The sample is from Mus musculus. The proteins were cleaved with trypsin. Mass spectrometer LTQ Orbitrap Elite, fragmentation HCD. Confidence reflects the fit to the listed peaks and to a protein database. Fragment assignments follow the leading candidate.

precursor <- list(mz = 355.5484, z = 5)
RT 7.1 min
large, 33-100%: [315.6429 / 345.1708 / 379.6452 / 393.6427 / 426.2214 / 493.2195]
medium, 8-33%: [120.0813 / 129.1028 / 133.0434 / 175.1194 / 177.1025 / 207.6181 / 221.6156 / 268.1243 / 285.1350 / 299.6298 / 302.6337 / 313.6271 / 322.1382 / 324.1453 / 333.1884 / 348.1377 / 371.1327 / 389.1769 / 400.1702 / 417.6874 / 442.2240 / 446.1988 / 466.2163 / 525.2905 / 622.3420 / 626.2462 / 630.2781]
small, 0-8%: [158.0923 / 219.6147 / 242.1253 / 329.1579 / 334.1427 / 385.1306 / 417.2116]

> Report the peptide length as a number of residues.
Length: 15 residues.

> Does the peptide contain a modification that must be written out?
Yes. Modification(s): carbamidomethylation on C5, carbamidomethylation on C6 and carbamidomethylation on C12.

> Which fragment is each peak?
{"175.1194": "y1 +R", "333.1884": "y3 +SA", "493.2195": "y4 +C[Carbamidomethyl]", "630.2781": "y5 +H", "315.6429": "y5++", "389.1769": "y6++ +F", "417.6874": "y7++ +G", "446.1988": "y8++ +G", "329.1579": "b3 +DGR", "466.2163": "b4 +H", "626.2462": "b5 +C[Carbamidomethyl]", "313.6271": "b5++", "393.6427": "b6++ +C[Carbamidomethyl]", "158.0923": "y1-NH3", "385.1306": "b6-NH3++", "285.1350": "internal FH", "120.0813": "imm. F", "133.0434": "imm. C(cam)"}

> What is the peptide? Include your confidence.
{"DGRHC[Carbamidomethyl]C[Carbamidomethyl]PGGFHC[Carbamidomethyl]SAR": "99%"}

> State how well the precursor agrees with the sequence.
Taking 355.5481 as the calculated m/z, the error equals +0.8 ppm.

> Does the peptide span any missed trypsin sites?
1 found, after R3.